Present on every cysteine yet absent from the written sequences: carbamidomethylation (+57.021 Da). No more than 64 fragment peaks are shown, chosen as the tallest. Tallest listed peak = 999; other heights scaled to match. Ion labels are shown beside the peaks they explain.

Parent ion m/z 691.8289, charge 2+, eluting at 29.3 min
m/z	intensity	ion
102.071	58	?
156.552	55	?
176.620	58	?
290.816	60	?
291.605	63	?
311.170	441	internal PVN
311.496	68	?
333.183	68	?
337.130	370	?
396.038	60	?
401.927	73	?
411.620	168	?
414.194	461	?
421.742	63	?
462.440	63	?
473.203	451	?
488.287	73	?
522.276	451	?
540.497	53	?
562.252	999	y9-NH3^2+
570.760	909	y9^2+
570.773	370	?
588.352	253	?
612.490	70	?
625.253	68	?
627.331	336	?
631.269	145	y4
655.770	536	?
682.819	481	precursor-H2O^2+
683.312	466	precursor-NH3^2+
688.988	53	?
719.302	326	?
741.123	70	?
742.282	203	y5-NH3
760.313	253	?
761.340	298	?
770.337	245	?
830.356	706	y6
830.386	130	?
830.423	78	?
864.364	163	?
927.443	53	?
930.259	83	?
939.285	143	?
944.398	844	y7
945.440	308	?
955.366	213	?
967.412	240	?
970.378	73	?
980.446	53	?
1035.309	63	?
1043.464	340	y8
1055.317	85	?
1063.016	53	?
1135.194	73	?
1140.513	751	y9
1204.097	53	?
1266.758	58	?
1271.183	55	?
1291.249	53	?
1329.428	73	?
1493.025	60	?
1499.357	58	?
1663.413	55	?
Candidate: ELPVNAQNY[Phospho]VR
Confidence: confident, 99%
Mods: phosphorylation on Y9
Calculated monoisotopic mass: 1381.6391 Da
Matched intensity: 44%
Bonds covered: 5 of 10
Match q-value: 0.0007
Source protein: Adenylosuccinate synthetase isozyme 2 (ADSS2, P30520)
Protein's organism: Homo sapiens
Observed mass: 1381.643 Da
Residues the ladder does not order: E1-L2, A6-Q7, N8-R11

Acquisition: The sample originates from Homo sapiens. The sample: strain: HEK293T; material: cell lysate; extract: TiO2 phosphopeptide enrichment. Peptides were generated by digestion with trypsin.